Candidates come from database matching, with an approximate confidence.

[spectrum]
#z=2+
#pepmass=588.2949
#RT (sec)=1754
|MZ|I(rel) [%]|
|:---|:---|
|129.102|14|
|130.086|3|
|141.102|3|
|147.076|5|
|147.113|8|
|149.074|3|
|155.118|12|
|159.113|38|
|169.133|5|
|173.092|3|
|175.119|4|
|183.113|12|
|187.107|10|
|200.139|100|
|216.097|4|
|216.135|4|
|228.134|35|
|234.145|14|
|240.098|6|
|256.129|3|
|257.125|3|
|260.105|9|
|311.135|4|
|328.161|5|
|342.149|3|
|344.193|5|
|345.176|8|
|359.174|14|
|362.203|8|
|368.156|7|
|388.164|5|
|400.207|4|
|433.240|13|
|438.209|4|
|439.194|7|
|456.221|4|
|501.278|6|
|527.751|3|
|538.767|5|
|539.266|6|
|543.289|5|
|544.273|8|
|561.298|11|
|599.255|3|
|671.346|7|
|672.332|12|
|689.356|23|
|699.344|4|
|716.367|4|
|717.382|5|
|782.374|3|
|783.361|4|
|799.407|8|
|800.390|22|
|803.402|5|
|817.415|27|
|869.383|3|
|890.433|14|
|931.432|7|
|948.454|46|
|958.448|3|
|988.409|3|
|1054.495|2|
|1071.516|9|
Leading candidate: NLMQQQAQSK, 0.99
Precursor mass error: -1.0 ppm
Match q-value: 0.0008
Residues the ladder does not order: N1-L2
Interpreted peaks: a(2) (200.139), y(8) (948.454), b(2) (228.134), y(7) (817.415), y(6) (689.356), y(7)-NH3 (800.390), y(1)-H2O (129.102), y(2) (234.145), b(3) (359.174), y(4) (433.240), y(6)-NH3 (672.332), y(5) (561.298), internal-MQ (260.105), y(5)-NH3 (544.273), y(3) (362.203), y(7)-H2O (799.407), y(1) (147.113), y(8)-NH3 (931.432), y(6)-H2O (671.346), y(3)-H2O (344.193), internal-MQQ (388.164), y(5)-H2O (543.289), internal-QQA (328.161), y(7)-H2O^2+ (400.207), y(2)-H2O (216.135), internal-QQQA (456.221), internal-QS (216.097), b(3)-NH3 (342.149), y(1)-NH3 (130.086), internal-QQ (257.125)

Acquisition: Source organism: Marchantia polymorpha. Protein cleavage by trypsin. Spectra were recorded on Orbitrap Exploris 480 using HCD fragmentation.